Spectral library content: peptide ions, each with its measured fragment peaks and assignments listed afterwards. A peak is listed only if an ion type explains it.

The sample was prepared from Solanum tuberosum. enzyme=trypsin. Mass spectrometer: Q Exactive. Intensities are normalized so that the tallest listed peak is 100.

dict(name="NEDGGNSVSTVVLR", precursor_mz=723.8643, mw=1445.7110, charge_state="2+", mz=[102.056, 175.118, 216.099, 342.097, 359.124, 387.266, 486.335, 587.383, 674.418, 773.488, 860.521, 974.567, 1031.585, 1088.610, 1186.607, 1203.634], I=[33, 45, 84, 8, 15, 34, 15, 21, 100, 39, 45, 19, 19, 45, 8, 50], label=["immonium E", "y1", "a2", "b3-NH3", "b3", "y3", "y4", "y5", "y6", "y7", "y8", "y9", "y10", "y11", "y12-NH3", "y12"])
Probability: 0.99

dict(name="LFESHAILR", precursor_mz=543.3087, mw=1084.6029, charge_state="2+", mz=[102.056, 110.073, 120.082, 157.109, 175.120, 225.099, 233.164, 249.122, 261.159, 277.119, 288.204, 305.196, 348.711, 401.286, 425.181, 472.324, 486.767, 609.382, 696.414, 807.448, 825.458, 972.527], I=[4, 14, 100, 4, 23, 6, 45, 8, 16, 6, 6, 4, 4, 8, 5, 26, 5, 16, 34, 6, 46, 12], label=["immonium E", "immonium H", "immonium F", "y1-H2O", "y1", "internal SH", "a2", "internal FE-CO", "b2", "internal FE", "y2", "y5^2+", "y6^2+", "y3", "internal ESHA", "y4", "y8^2+", "y5", "y6", "y7-H2O", "y7", "y8"])
Probability: 0.99

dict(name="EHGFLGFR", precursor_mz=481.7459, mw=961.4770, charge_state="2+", mz=[110.073, 120.082, 157.107, 158.090, 175.117, 249.098, 267.111, 306.123, 362.178, 379.209, 453.189, 475.266, 492.294, 639.360, 696.382], I=[58, 27, 15, 10, 30, 55, 31, 20, 11, 19, 7, 7, 21, 16, 100], label=["immonium H", "immonium F", "y1-H2O", "y1-NH3", "y1", "b2-H2O", "b2", "b3-H2O", "y3-NH3", "y3", "b4-H2O", "y4-NH3", "y4", "y5", "y6"])
Probability: 0.99

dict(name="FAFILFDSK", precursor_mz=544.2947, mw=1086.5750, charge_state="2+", mz=[120.082, 191.117, 201.102, 216.132, 219.112, 227.175, 233.165, 261.160, 331.162, 349.171, 366.181, 374.246, 376.187, 478.233, 496.240, 609.324, 722.407, 869.477, 940.515], I=[100, 25, 2, 2, 19, 2, 13, 10, 1, 8, 5, 3, 3, 1, 8, 11, 5, 5, 2], label=["immonium F", "a2", "b2-H2O", "y2-H2O", "b2", "internal IL", "internal FI-CO", "internal FI", "y3-H2O", "y3", "b3", "internal FIL", "internal LFD", "y4-H2O", "y4", "y5", "y6", "y7", "y8"])
Probability: 0.99

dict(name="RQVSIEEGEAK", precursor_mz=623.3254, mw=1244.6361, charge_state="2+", mz=[102.056, 129.101, 147.111, 218.149, 347.193, 384.233, 404.215, 533.257, 584.351, 614.318, 713.393, 814.441, 842.436, 899.458, 1000.504, 1028.500, 1071.542, 1099.537], I=[33, 100, 64, 65, 7, 6, 15, 9, 14, 15, 29, 7, 19, 23, 23, 49, 12, 15], label=["immonium E", "y1-H2O", "y1", "y2", "y3", "b3", "y4", "y5", "b5", "precursor-H2O^2+", "b6", "a7", "b7", "b8", "a9", "b9", "a10", "b10"])
Probability: 0.99